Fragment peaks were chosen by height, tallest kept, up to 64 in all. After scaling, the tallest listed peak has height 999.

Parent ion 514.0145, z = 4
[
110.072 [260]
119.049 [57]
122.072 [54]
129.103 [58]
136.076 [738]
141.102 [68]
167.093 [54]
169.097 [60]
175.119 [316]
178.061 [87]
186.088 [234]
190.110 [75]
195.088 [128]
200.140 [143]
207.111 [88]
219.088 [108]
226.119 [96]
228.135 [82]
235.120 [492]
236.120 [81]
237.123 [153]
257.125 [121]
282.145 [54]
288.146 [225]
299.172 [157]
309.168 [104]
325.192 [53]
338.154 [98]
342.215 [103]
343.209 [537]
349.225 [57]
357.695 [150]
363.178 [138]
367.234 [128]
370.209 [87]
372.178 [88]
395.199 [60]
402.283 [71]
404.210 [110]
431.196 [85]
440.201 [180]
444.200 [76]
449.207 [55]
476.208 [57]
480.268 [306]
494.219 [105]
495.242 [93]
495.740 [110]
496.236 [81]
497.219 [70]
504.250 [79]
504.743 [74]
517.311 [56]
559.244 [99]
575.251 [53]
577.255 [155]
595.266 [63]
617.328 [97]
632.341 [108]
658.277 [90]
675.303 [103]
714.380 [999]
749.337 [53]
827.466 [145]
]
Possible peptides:
#1 [Acetyl]-GHPAGMTYAANILPHHPAR [90%]
Modified residues: acetylation on the N-terminus; Formula: C91H137N29O24S; Calculated monoisotopic mass: 2052.0112 Da; Precursor error: +8.6 ppm; Intensity explained: 61%; Source protein: Acid-sensing ion channel 1 (ASIC1, P78348); Taxon: Homo sapiens; Measured neutral mass: 2052.029 Da; Stretches of unproven order: G1-I12, P17-A18
Peak annotations:
imm H	110.07
imm Y	136.08
internal PA-CO	141.10
internal PA	169.10
y1	175.12
internal AN	186.09
internal NI-CO	200.14
b2-H2O	219.09
internal PAG	226.12
internal NI	228.14
internal HP	235.12
internal AAN	257.13
internal ANI	299.17
y5++	309.17
y3	343.21
y6++	357.70
internal HPAG	363.18
internal AANI	370.21
internal PHH	372.18
b5-H2O	444.20
y4	480.27
y5	617.33
y6	714.38
y7	827.47

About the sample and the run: Sample organism: Homo sapiens. Cleaved with trypsin. Precursors were fragmented using HCD.